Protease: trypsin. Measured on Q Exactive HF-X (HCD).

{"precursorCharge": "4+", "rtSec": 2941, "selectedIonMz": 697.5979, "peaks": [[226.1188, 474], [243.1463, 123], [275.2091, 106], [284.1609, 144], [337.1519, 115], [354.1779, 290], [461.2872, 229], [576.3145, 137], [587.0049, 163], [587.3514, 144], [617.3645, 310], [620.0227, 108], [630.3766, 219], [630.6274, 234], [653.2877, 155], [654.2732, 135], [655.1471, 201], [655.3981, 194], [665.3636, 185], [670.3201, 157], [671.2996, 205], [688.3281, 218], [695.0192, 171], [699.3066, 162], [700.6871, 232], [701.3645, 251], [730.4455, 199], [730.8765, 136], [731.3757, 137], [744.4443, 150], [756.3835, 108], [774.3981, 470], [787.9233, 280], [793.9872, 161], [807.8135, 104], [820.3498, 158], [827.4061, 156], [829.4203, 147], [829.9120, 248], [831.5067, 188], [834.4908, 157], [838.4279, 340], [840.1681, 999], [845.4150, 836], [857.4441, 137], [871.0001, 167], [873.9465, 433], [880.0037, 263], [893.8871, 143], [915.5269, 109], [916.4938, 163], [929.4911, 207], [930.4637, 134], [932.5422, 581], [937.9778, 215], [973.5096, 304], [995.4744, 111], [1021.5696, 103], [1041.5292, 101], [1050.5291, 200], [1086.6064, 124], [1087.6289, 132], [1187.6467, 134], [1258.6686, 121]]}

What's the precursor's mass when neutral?
2786.362 Da, from (m/z − 1.00728) × 4.

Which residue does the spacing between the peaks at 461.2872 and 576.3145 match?
For a gap of 115.0273, the match is aspartate (D), with residue mass 115.0269.

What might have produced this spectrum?
STINNGTPQQAQSMAATIKPGDDWKK [99%]

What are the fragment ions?
y(7) 845.4150, internal PQ 226.1188, y(14)(2+) 774.3981, y(16)(2+) 873.9465, y(15)(2+) 838.4279, y(8) 973.5096, internal PQQ 354.1779, y(15)-NH3(2+) 829.9120, y(19)(3+) 700.6871, y(3) 461.2872, b(7) 688.3281, y(17)(2+) 937.9778, b(7)-NH3 671.2996, y(19)(2+) 1050.5291, y(12)(2+) 665.3636, internal PGDDWK 699.3066, b(7)-H2O 670.3201, y(7)-H2O 827.4061, y(23)(3+) 829.4203, b(3)-H2O 284.1609, y(4) 576.3145, y(13)(2+)+i 731.3757, y(13)(2+) 730.8765, y(10) 1187.6467, y(9) 1086.6064, y(11) 1258.6686, y(2) 275.2091, y(19)-H2O(2+) 1041.5292

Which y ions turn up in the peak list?
y2, y3, y4, y7, y8, y9, y10, y11, y12, y13, y14, y15, y16, y17, y19 and y23.

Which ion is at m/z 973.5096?
m/z: 973.5096 | Ion: y(8) | Description: the last 8 residues (KPGDDWKK), charge 1+